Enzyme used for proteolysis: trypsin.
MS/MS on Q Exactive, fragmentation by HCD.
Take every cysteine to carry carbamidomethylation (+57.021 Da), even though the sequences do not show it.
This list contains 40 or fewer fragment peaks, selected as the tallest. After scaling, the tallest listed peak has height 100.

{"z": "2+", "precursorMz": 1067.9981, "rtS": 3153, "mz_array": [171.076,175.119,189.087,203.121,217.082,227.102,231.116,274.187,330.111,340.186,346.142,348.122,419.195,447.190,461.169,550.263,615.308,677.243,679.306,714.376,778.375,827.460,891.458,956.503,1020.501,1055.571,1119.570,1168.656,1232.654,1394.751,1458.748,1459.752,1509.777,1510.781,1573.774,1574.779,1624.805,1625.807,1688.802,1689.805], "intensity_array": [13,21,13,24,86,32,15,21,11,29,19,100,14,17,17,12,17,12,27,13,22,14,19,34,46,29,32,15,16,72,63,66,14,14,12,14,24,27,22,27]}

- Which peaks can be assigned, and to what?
  y1 +R at 175.119, y2 +V at 274.187, y4 +M(ox)E at 550.263, y5 +E at 679.306, y6 +V at 778.375, y7 +L at 891.458, y8 +E at 1020.501, y9 +V at 1119.570, y10 +L at 1232.654, y12 +PE at 1458.748, y13 +D at 1573.774, y14 +D at 1688.802, b2 +TD at 217.082, b3 +M at 348.122, b4 +V at 447.190, b6 +DD at 677.243, y5-CH4SO at 615.308, y6-CH4SO at 714.376, y7-CH4SO at 827.460, y8-CH4SO at 956.503, y9-CH4SO at 1055.571, y10-CH4SO at 1168.656, y12-CH4SO at 1394.751, y13-CH4SO at 1509.777, y14-CH4SO at 1624.805, b3-H2O at 330.111, a2 at 189.087, a4 at 419.195, int. MV-CO at 203.121, int. PE at 227.102, int. MV at 231.116, int. PEL at 340.186, int. DMV at 346.142, int. DMVD at 461.169, y12 isotope at 1459.752, y13-CH4SO isotope at 1510.781, y13 isotope at 1574.779, y14-CH4SO isotope at 1625.807, y14 isotope at 1689.805

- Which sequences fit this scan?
  TDMVDDPELVELVEM(ox)EVR [confident, 99%]

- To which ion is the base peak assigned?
  m/z 348.122 is due to b3, that is, the first 3 residues (TDM), charge 1+.

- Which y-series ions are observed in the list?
  y1, y2, y4, y5, y6, y7, y8, y9, y10, y12, y13 and y14.

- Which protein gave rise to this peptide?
  Elongation factor Tu (tuf, B5Y989, Coprothermobacter proteolyticus), residues 138 to 155.

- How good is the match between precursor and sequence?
  Taking 1067.9978 as the calculated m/z, the error equals +0.3 ppm.